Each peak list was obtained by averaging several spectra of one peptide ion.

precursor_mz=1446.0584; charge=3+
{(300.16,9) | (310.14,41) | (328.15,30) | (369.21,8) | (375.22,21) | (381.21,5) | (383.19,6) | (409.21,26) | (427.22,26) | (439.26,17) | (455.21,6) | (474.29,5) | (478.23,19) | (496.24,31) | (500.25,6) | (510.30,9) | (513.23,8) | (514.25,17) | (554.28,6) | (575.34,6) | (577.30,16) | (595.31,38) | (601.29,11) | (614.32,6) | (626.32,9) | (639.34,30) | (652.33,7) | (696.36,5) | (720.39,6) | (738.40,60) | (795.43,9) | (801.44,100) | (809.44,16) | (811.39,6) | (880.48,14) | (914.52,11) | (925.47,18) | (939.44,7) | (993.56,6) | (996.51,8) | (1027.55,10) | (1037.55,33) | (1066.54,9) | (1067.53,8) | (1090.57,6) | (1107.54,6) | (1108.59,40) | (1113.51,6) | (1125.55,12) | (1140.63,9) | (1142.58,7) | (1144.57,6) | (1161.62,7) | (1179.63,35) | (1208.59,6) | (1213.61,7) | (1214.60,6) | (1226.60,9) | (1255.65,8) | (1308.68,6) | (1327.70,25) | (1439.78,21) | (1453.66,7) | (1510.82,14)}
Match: LADPLEVGELAAFLASDESSYLTGTQNVIDGGSTLPETVSVGI (fairly confident, 90%)
Protein match: Oxidoreductase UcpA (ucpA, P37440)
Protein positions: 221-263
Taxon: Escherichia coli
Stretches of unproven order: L1-D3, P4-L5, E9-L10, F13-L14, S16-T34, P36-E37, S40-I43
Interpreted peaks: 300.16 = b3 | 310.14 = internal PET-H2O | 328.15 = internal PET | 375.22 = y4 | 427.22 = internal PETV | 439.26 = internal PLEV | 455.21 = internal DPLE | 474.29 = y5 | 510.30 = b5 | 514.25 = internal PETVS | 575.34 = y6 | 639.34 = b6 | 720.39 = b7-H2O | 738.40 = b7 | 795.43 = b8 | 801.44 = y8 | 914.52 = y9 | 1037.55 = b10 | 1108.59 = b11 | 1161.62 = b12-H2O | 1179.63 = b12 | 1308.68 = b13-H2O | 1439.78 = b14 | 1510.82 = b15

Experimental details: Material from Escherichia coli was analysed. The data were collected using HCD fragmentation.